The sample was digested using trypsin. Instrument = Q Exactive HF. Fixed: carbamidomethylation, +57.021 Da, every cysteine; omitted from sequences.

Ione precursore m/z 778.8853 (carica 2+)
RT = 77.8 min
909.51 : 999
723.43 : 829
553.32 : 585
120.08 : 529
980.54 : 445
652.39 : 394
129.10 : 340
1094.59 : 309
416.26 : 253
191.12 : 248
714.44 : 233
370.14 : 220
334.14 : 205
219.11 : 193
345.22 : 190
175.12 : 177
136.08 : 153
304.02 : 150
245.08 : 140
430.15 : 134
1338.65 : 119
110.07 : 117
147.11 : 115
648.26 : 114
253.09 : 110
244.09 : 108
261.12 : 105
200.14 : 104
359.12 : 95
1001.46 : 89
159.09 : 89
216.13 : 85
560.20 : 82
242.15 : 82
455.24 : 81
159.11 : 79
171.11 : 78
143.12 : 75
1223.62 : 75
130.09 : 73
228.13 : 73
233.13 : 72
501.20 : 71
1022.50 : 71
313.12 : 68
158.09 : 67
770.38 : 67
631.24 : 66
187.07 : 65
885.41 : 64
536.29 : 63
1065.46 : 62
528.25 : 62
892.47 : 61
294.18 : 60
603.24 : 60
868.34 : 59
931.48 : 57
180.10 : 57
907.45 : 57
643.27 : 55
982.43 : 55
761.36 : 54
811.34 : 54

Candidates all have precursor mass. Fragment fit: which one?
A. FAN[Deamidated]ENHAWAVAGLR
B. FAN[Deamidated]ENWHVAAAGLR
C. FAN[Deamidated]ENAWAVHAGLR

It is C, FAN[Deamidated]ENAWAVHAGLR. Matched b and y ions per candidate: 9 for A, 9 for B and 14 for C.

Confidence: high
Identified fragments:
* 909.51 = y8
* 723.43 = y7
* 553.32 = y5
* 120.08 = F immonium
* 980.54 = y9
* 652.39 = y6
* 1094.59 = y10
* 416.26 = y4
* 191.12 = a2
* 334.14 = b3
* 219.11 = b2
* 345.22 = y3
* 175.12 = y1
* 245.08 = internal N[Deamidated]E
* 430.15 = internal AN[Deamidated]EN
* 1338.65 = y12
* 110.07 = H immonium
* 648.26 = b6
* 244.09 = internal EN
* 359.12 = internal N[Deamidated]EN
* 159.09 = W immonium
* 560.20 = b5-NH3
* 242.15 = internal AGL
* 171.11 = internal AV
* 143.12 = internal AV-CO
* 1223.62 = y11
* 158.09 = y1-NH3
* 770.38 = precursor-NH3++
* 187.07 = internal AN[Deamidated]
* 536.29 = y5-NH3
* 892.47 = y8-NH3